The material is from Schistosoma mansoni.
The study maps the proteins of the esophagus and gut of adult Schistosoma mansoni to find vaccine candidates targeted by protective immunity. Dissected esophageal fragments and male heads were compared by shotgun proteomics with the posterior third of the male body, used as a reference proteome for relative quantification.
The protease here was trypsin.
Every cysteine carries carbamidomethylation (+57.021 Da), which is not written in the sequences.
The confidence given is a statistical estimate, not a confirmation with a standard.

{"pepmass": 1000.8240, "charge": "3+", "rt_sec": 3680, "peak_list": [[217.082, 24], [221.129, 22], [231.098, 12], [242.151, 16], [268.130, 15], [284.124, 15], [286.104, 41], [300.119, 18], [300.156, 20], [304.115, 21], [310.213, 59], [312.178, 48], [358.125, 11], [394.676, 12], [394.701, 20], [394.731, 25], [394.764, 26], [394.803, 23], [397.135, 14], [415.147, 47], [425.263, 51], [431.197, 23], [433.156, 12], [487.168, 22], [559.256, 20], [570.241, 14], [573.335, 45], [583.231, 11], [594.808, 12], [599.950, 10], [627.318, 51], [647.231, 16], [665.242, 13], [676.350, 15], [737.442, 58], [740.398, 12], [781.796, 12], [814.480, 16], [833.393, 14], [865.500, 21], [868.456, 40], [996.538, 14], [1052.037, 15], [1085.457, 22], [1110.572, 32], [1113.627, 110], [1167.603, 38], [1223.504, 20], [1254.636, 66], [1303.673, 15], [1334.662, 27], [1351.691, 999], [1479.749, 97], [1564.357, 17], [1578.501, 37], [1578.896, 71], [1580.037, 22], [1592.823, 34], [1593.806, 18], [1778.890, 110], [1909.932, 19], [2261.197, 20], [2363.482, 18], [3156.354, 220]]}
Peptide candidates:
1. VSDTESYPVLMGELQPSGNMQAQIIHR - secure
Modifications: none
Theoretical neutral mass: 2999.4481 Da
Precursor mass error: +0.7 ppm
Matched intensity: 64%
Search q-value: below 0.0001
Source protein: Putative mitochondrial import receptor subunit tom40 (G4VRE1)
Location: 93-119
Observed mass: 2999.450 Da
Stretches of unproven order: V1-L10, G12-E13, A22-I24, H26-R27
Assignments: 312.178 -> y2; 425.263 -> y3; 737.442 -> y6; 865.500 -> y7; 996.538 -> y8; 1110.572 -> y9; 1167.603 -> y10; 1254.636 -> y11; 1351.691 -> y12; 676.350 -> y12²⁺; 1479.749 -> y13; 1592.823 -> y14; 1778.890 -> y16; 1909.932 -> y17; 1334.662 -> y12-NH3; 284.124 -> b3-H2O; 217.082 -> DT internal; 231.098 -> TE internal; 242.151 -> LQ internal; 286.104 -> SDT-H2O internal; 300.156 -> GEL internal; 304.115 -> SDT internal; 310.213 -> PVL internal; 431.197 -> LMGE internal; 433.156 -> SDTE internal; 627.318 -> PVLMGE internal